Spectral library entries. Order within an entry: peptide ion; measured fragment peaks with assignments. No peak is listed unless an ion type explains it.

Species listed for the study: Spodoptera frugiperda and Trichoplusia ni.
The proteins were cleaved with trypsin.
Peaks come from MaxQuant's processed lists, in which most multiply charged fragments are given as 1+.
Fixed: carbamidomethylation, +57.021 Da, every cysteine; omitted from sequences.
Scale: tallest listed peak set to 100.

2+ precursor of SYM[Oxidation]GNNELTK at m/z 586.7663
129.102	13	y(1)-H2O
130.086	9	y(1)-NH3
136.076	6	Imm-Y
147.113	30	y(1)
223.108	100	a(2)
248.160	16	y(2)
251.101	15	b(2)
361.246	5	y(3)
398.137	5	b(3)
461.719	15	y(8)^2+
554.768	8	precursor-CH4SO^2+
718.376	6	y(6)
775.397	73	y(7)
858.431	29	y(8)-CH4SO
922.427	62	y(8)
Est. probability: 0.99